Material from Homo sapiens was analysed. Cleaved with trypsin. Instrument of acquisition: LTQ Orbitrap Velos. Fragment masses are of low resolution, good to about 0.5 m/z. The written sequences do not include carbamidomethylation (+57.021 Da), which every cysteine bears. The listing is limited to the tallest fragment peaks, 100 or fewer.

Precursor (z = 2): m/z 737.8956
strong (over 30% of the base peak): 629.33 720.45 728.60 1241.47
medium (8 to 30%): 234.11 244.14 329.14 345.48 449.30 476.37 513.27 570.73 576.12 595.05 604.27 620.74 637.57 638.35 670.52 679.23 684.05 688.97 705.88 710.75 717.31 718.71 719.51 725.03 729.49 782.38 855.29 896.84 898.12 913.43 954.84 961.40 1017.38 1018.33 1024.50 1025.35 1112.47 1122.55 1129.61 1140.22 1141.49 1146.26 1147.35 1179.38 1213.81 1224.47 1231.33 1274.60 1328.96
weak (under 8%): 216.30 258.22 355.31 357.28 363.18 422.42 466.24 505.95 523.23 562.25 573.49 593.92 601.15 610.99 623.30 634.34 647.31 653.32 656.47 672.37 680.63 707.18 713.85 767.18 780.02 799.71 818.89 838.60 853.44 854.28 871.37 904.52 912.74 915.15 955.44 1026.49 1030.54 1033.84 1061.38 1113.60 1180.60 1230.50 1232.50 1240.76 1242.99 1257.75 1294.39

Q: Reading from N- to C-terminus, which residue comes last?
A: It is lysine (K).

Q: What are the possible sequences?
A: {"SIQENGELKIESK": "99%"}

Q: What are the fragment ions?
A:
| m/z | ion |
|---|---|
| 234.11 | y2 |
| 329.14 | b3 |
| 363.18 | y3 |
| 476.37 | y4 |
| 604.27 | y5 |
| 629.33 | b6 |
| 717.31 | y6 |
| 728.60 | prec-H2O^2 |
| 853.44 | b8-H2O |
| 871.37 | b8 |
| 1017.38 | y9 |
| 1018.33 | y9+i |
| 1112.47 | b10 |
| 1113.60 | b10+i |
| 1129.61 | y10-NH3 |
| 1224.47 | b11-NH3 |
| 1241.47 | b11 |
| 1274.60 | y11 |

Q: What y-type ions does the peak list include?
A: y2, y3, y4, y5, y6, y9 and y11.